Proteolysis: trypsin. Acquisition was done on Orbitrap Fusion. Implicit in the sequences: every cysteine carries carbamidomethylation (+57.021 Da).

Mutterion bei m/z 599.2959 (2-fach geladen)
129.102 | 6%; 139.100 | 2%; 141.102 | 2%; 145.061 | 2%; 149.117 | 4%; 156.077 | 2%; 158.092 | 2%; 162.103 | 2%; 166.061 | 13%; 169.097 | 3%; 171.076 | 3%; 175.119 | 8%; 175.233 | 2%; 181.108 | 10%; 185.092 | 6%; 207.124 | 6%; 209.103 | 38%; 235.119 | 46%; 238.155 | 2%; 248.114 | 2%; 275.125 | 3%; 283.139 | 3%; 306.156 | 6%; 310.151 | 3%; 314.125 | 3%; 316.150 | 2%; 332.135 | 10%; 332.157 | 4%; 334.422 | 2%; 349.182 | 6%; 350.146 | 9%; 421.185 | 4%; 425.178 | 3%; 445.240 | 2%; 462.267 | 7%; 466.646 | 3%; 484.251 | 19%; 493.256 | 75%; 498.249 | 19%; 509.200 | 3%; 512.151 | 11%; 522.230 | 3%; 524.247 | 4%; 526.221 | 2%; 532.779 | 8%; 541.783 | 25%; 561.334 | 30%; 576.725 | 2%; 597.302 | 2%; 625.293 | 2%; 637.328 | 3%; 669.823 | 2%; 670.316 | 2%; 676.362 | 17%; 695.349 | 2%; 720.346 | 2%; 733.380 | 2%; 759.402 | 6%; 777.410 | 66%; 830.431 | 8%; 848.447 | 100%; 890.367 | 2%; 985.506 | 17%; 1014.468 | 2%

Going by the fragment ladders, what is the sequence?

With a charge of 2+, the precursor at m/z 599.2959 amounts to 1196.577 Da as a neutral molecule.

y ions: C-terminus first, starting mass water plus a proton (19.018):
y1 175.119: +156.101 = R
y3 349.182: +174.063 = a mass that would fit S + S
y4 462.267: +113.085 = L/I
y5 561.334: +99.067 = V
y6 676.362: +115.028 = D
y7 777.410: +101.048 = T
y8 848.447: +71.037 = A
y9 985.506: +137.059 = H
Delta (MH+ - last y): 212.08 = possibly D + P

From the N-terminus, the b series, with one proton (1.007) as its origin:
b? 350.146: +349.139 = possibly W + Y
b? 421.185: +71.039 = A
b? 522.230: +101.045 = T

These steps get as far as [212.08]HATDVL[174.063]R, leaving the gaps open. Any L could be I.

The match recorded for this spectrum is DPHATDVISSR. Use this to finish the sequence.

The gap of 212.08 is DP, calculated 212.080.
The gap of 174.063 is SS, calculated 174.064.
The whole peptide comes to 1196.579 Da, against 1196.577 measured.

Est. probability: 99%
Fragment matches:
848.447,y8
493.256,y9++
777.410,y7
235.119,PH internal
209.103,HA internal
561.334,y5
541.783,y10++
484.251,y9-H2O++
985.506,y9
676.362,y6
181.108,HA-CO internal
332.135,b3-H2O
350.146,b3
830.431,y8-H2O
175.119,y1
532.779,y10-H2O++
462.267,y4
759.402,y7-H2O
185.092,a2
306.156,PHA internal
349.182,y3
207.124,PH-CO internal
332.157,y3-NH3
421.185,b4
425.178,HATD internal
310.151,HAT internal
522.230,b5
316.150,TDV internal
445.240,y4-NH3
158.092,y1-NH3